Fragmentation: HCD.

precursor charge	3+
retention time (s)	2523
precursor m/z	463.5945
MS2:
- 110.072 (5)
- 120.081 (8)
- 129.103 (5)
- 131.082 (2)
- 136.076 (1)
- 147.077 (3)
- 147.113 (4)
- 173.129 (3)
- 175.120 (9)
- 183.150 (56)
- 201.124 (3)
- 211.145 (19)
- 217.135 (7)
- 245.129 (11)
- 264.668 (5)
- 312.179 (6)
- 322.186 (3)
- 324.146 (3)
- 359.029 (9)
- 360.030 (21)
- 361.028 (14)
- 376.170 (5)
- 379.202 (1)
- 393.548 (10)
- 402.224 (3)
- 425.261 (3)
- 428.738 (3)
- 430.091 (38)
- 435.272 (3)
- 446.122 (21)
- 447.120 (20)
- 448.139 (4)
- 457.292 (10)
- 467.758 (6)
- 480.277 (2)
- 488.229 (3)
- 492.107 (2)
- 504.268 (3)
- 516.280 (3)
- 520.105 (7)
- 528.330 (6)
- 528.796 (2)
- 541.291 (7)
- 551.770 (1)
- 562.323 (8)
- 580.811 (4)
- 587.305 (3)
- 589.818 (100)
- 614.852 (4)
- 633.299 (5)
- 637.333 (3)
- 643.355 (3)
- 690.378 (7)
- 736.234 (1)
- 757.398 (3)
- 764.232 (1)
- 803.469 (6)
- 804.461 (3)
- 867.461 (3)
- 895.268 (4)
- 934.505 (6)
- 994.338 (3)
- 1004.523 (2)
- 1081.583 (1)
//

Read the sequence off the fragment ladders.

At charge 3+, a precursor m/z of 463.5945 gives a neutral mass of 1387.762 Da.

Reading from the C-terminal end, the y series starts at water plus a proton (19.018):
y1 175.120: +156.102 = R
y2 312.179: +137.059 = H
y3 425.261: +113.082 = L/I
y4 562.323: +137.062 = H
y5 690.378: +128.055 = Q
y6 803.469: +113.091 = L/I
y7 934.505: +131.036 = M
y8 1081.583: +147.078 = F
Whole peptide (MH+) minus the last y ion: 307.19 = residues left unassigned

Reading, N- to C-terminus: <307.19>FMLQHLHR (unresolved stretches are given as masses). Each L may be isoleucine.

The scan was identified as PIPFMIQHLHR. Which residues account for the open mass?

307.19 = PIP (calculated 307.190)
The whole peptide comes to 1387.755 Da, against 1387.762 measured.

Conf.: very strong
Peak assignments: {"110.072": "Imm-H", "120.081": "Imm-F", "175.120": "y(1)", "183.150": "a(2)", "211.145": "b(2)", "217.135": "PF-CO internal", "245.129": "PF internal", "312.179": "y(2)", "376.170": "PFM internal", "393.548": "y(9)^3", "425.261": "y(3)", "467.758": "y(7)^2", "541.291": "y(8)^2", "562.323": "y(4)", "589.818": "y(9)^2", "690.378": "y(5)", "803.469": "y(6)", "934.505": "y(7)", "1081.583": "y(8)"}